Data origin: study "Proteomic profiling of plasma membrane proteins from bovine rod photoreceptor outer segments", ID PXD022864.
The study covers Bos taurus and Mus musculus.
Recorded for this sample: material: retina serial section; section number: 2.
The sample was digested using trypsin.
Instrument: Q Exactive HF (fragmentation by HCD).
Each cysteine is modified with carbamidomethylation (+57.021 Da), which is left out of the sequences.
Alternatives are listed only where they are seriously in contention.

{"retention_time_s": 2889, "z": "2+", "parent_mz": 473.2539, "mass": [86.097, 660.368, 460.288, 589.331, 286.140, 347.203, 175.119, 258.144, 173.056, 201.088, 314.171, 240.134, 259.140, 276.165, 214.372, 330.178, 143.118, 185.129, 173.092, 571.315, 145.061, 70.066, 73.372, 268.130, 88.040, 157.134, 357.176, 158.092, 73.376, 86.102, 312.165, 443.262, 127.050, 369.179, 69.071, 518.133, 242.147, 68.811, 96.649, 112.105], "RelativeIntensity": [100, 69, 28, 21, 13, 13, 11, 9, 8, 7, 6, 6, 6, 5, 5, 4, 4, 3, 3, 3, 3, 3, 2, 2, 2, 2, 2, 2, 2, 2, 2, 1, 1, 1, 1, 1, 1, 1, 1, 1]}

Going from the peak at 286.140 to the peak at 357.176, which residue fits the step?
Observed difference: 71.036. Matching residue: alanine (A). Residue mass: 71.037.

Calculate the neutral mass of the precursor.
A neutral mass of 944.493 Da follows from (m/z − 1.00728) × 2.

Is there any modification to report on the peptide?
Yes. To be listed: deamidation on N1.

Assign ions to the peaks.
{"immonium L/I": 86.097, "a1": 88.040, "a2": 145.061, "internal-IA-CO": 157.134, "y1-NH3": 158.092, "b2": 173.056, "internal-AT": 173.092, "y1": 175.119, "internal-IA": 185.129, "internal-AE": 201.088, "internal-GIA": 242.147, "a3": 258.144, "y2-NH3": 259.140, "b3-H2O": 268.130, "y2": 276.165, "b3": 286.140, "internal-IAE": 314.171, "y3-NH3": 330.178, "y3": 347.203, "b4": 357.176, "y4-NH3": 443.262, "y4": 460.288, "y5-H2O": 571.315, "y5": 589.331, "y6": 660.368}

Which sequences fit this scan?
1) N(deam)GIAELATR: 0.99

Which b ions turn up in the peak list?
b2, b3 and b4.

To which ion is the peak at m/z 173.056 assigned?
m/z 173.056, ion b2, the first 2 residues (NG), charge 1+.

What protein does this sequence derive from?
Rod cGMP-specific 3',5'-cyclic phosphodiesterase subunit alpha (PDE6A, P11541, Bos taurus), residues 103 to 111; the same sequence is also encoded elsewhere (other genes: 2).